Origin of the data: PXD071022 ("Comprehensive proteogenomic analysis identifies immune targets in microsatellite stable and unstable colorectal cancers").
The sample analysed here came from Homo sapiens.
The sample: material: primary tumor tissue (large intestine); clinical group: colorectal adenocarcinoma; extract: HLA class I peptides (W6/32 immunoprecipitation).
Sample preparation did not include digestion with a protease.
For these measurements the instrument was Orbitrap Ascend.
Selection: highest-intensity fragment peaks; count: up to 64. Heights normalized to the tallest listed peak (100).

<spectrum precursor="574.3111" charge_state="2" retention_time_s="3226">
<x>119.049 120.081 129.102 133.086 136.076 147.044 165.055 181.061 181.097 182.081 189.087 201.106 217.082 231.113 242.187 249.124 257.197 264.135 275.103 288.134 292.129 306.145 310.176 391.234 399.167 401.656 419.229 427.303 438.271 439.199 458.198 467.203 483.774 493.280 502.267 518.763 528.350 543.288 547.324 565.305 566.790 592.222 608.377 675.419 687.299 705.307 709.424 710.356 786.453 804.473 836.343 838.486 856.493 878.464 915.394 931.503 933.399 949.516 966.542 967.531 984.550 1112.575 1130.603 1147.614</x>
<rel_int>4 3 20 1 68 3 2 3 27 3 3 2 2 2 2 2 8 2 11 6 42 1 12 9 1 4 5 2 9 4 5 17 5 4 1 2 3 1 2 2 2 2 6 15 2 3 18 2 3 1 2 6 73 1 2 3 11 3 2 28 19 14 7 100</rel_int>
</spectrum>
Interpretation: YQFTGIKKY (prob. 0.99)
Modified residues: none
Theoretical neutral mass: 1146.6073 Da
Precursor error: +0.3 ppm
Intensity explained: 71%
Protein match: ATP synthase F(0) complex subunit k, mitochondrial (ATP5MK, Q96IX5)
Position in protein: 10-18
Taxon: Homo sapiens
Assigned peaks: precursor (1147.614); y7 (856.493); imm Y (136.076); b2 (292.129); y8-NH3 (967.531); y8 (984.550); y6 (709.424); y2 (310.176); b2-NH3 (275.103); y3 (438.271); internal KK (257.197); y5 (608.377); internal FTG-H2O (288.134); y7-H2O (838.486); internal FTGI (419.229); b8 2+ (483.774); b3 (439.199); b8-NH3 (949.516); y1 (182.081); imm F (120.081); b8 (966.542); internal GIKK (427.303); precursor-H2O 2+ (565.305); internal FT-H2O (231.113); internal FT (249.124); internal IK (242.187); b6 (710.356); a2 (264.135); internal FTG (306.145)